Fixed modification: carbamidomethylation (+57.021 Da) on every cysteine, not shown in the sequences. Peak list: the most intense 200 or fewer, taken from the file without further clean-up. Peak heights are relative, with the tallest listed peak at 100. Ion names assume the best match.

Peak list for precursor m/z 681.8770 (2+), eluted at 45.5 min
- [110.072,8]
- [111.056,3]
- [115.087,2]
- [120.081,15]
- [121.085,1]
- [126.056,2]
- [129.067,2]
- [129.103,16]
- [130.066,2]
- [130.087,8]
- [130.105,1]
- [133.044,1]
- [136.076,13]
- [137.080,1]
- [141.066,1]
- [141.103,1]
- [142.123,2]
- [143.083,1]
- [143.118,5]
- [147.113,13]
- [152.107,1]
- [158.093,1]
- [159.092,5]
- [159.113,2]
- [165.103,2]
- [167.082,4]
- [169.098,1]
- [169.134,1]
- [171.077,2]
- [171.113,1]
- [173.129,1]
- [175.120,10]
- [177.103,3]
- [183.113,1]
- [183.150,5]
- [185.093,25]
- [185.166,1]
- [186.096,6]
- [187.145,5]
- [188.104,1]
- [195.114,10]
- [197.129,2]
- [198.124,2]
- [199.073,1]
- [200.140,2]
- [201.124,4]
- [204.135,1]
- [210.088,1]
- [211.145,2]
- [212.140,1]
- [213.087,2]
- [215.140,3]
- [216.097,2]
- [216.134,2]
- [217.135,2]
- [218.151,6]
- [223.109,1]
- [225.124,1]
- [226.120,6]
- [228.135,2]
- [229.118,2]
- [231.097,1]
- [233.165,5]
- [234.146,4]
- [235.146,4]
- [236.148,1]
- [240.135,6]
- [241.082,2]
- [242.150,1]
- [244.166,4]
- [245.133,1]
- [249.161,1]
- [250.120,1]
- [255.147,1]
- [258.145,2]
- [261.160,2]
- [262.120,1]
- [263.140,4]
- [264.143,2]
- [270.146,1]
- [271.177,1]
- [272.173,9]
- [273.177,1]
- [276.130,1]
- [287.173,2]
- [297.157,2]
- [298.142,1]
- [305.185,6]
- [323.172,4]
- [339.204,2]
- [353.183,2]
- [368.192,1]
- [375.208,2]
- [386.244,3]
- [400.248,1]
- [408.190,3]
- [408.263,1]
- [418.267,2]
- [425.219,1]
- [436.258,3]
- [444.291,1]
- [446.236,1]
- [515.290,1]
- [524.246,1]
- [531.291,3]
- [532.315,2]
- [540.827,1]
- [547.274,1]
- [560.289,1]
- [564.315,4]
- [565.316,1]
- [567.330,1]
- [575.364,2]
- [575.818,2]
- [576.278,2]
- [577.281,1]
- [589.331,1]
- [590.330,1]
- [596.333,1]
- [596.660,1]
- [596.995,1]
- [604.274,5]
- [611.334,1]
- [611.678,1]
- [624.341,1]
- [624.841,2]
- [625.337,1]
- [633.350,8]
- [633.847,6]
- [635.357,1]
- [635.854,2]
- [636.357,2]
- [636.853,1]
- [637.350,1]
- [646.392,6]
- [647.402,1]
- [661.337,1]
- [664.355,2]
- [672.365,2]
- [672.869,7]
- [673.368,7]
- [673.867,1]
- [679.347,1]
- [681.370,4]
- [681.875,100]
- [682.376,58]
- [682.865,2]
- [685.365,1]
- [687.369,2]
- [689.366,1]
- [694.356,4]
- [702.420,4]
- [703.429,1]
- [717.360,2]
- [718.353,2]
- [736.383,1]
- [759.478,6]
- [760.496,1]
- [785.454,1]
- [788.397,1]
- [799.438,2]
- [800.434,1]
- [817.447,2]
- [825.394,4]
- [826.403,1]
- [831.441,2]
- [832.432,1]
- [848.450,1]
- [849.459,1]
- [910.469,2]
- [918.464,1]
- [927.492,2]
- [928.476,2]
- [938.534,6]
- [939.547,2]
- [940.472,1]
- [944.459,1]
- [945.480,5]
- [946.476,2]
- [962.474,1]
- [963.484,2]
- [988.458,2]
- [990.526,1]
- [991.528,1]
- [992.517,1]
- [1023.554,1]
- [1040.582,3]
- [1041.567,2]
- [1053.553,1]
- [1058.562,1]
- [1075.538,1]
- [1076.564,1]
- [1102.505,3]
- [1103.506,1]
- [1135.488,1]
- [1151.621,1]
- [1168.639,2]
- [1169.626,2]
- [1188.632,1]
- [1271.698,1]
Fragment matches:
- y(1) +K, 147.11
- y(2) +A, 218.15
- y(3) +S, 305.19
- y(4) +L, 418.27
- y(5) +N, 532.32
- y(7) +GL, 702.42
- y(8) +N(-17.03), 799.44
- y(9) +Q, 927.49
- y(10) +L, 1040.58
- y(11) +Q, 1168.64
- y(12)++ +P, 633.35
- b(2) +PP, 195.11
- b(3) +Q, 323.17
- b(4) +L, 436.26
- b(5) +Q, 564.32
- b(6) +N(-17.03), 661.34
- b(7) +G, 718.35
- b(8) +L, 831.44
- b(9) +N, 945.48
- b(10) +L, 1058.56
- y(1)-H2O, 129.10
- y(1)-NH3, 130.09
- y(2)-H2O, 200.14
- y(2)-NH3, 201.12
- y(3)-H2O, 287.17
- y(5)-NH3, 515.29
- y(9)-NH3, 910.47
- y(10)-NH3, 1023.55
- y(11)-NH3, 1151.62
- y(11)-H2O++, 575.82
- y(12)-H2O++, 624.34
- y(12)-NH3++, 624.84
- b(2)-H2O, 177.10
- a(4), 408.26
- precursor-H2O++, 672.87
- precursor-NH3++, 673.37
- precursor++, 681.88
- internal PQL, 339.20
- y(1)-H2O isotope, 130.11
- b(5) isotope, 565.32
- y(12)++ isotope, 633.85
- precursor-NH3++ isotope, 673.87
- precursor++ isotope, 682.38
- y(7) isotope, 703.43
- b(9) isotope, 946.48
Leading candidate: PPQLQN(-17.03)GLNLSAK, probability 0.85
Modifications: ammonia loss on N6 | Theoretical neutral mass: 1361.7303 Da | Mass error: +6.7 ppm | Share of listed intensity explained: 46% | Bonds covered: 12 of 12 | From protein: Phosphoenolpyruvate carboxykinase, cytosolic [GTP] (PCK1, P35558) | Residues: 2-14 | Neutral mass: 1361.739 Da | Order not fixed by the main ion series: none

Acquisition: Species sampled: Homo sapiens. Proteins were subjected to digestion with trypsin. Setup: Q Exactive, HCD.